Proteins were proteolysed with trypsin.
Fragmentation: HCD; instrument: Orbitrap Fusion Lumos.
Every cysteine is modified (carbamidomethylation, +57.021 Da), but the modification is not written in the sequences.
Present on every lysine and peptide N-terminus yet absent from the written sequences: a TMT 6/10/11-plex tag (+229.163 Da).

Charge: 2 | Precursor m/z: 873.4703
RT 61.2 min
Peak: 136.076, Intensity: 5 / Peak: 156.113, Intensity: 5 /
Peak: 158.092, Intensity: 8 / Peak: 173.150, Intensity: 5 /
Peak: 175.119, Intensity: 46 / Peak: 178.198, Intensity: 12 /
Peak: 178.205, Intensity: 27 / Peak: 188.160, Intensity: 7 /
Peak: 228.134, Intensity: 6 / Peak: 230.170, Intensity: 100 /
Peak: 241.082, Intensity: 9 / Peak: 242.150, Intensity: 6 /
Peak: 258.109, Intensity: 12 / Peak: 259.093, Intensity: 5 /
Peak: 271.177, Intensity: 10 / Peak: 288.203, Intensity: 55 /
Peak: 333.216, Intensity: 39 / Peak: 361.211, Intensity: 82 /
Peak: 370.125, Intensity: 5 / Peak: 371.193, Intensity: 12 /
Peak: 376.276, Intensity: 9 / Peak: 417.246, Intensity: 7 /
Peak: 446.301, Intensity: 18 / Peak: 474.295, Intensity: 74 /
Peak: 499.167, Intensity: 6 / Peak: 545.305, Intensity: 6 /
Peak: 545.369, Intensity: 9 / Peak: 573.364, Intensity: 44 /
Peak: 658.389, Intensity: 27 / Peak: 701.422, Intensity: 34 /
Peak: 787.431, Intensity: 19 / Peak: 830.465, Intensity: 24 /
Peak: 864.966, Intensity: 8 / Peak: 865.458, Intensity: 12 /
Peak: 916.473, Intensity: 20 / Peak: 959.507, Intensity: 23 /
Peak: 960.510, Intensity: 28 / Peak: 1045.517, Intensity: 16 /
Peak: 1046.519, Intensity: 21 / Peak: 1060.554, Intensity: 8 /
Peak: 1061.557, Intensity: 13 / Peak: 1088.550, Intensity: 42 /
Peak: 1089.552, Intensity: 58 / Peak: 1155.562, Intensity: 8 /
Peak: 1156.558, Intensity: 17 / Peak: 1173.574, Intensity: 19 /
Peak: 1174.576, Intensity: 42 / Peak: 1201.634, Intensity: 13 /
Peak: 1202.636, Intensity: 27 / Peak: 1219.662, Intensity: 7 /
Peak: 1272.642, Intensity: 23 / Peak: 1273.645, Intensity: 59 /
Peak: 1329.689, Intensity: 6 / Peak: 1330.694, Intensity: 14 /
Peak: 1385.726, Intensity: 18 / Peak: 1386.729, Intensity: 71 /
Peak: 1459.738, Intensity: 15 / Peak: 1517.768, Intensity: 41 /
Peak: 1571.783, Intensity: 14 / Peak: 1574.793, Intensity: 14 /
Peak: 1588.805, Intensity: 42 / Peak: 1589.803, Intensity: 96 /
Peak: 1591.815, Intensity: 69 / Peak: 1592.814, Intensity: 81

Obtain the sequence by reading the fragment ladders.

From precursor m/z 873.4703 and charge 2+, the neutral mass comes to 1744.926 Da.

y series, C-terminal end first, starting from the mass of water plus a proton (19.018):
y1 175.119: +156.101 = R
y2 288.203: +113.084 = L/I
y3 417.246: +129.043 = E
y4 545.305: +128.059 = Q
y5 658.389: +113.084 = L/I
y6 787.431: +129.042 = E
y7 916.473: +129.042 = E
y8 1045.517: +129.044 = E
y9 1173.574: +128.057 = Q
y10 1272.642: +99.068 = V
y11 1385.726: +113.084 = L/I
From: last y ion; to: whole peptide (MH+); difference: 360.21 = M with the terminal +229.16

Stepping through the b ions from the N-terminus, beginning from a proton (1.007):
b1 361.211: +360.204 = M with the terminal +229.16
b2 474.295: +113.084 = L/I
b3 573.364: +99.069 = V
b4 701.422: +128.058 = Q
b5 830.465: +129.043 = E
b6 959.507: +129.042 = E
b7 1088.550: +129.043 = E
b8 1201.634: +113.084 = L/I
b9 1329.689: +128.055 = Q
Gap from the last b ion to MH+ - H2O: 398.23 = a stretch that the mass alone does not identify

The matched peptide is MLVQEEELQEIR, calculated mass 1744.923 Da. Caveat: nothing in these steps tells L from I.

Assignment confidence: 0.99
Fragment assignments: 175.12 y1, 288.20 y2, 417.25 y3, 545.31 y4, 658.39 y5, 787.43 y6, 916.47 y7, 1045.52 y8, 1173.57 y9, 1272.64 y10, 1385.73 y11, 361.21 b1, 474.30 b2, 573.36 b3, 701.42 b4, 830.47 b5, 959.51 b6, 1088.55 b7, 1201.63 b8, 1329.69 b9, 158.09 y1-NH3, 271.18 y2-NH3, 1155.56 y9-H2O, 1156.56 y9-NH3, 333.22 a1, 446.30 a2, 545.37 a3, 1060.55 a7, 228.13 internal-VQ, 241.08 internal-EE-H2O, 242.15 internal-LQ, 258.11 internal-QE, 259.09 internal-EE, 371.19 internal-ELQ, 230.17 cleaved tag